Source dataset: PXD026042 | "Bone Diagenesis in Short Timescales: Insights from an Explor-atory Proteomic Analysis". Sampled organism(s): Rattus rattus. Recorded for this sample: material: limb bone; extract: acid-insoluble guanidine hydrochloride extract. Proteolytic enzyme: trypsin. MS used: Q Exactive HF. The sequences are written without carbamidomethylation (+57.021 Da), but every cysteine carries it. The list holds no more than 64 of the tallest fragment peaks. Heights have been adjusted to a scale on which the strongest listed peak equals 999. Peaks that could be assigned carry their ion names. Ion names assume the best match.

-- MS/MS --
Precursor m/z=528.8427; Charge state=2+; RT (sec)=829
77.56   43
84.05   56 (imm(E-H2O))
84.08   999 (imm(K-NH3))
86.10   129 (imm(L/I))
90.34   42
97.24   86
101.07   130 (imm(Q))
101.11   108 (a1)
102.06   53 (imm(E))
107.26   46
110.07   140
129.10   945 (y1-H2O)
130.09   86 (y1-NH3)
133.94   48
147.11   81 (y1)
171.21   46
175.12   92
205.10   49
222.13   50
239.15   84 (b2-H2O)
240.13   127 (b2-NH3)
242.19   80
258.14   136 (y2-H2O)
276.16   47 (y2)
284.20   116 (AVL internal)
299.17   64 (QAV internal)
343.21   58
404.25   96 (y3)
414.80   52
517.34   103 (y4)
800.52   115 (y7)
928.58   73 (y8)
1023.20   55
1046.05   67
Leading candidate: KQAVLLKEK
Est. probability: 0.99
Modified residues: none; Formula: C48H89N13O13; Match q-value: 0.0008; From protein: Complement component C9 (C9, Q62930); Measured neutral mass: 1055.671 Da; Residues whose order the peaks leave open: A3-L5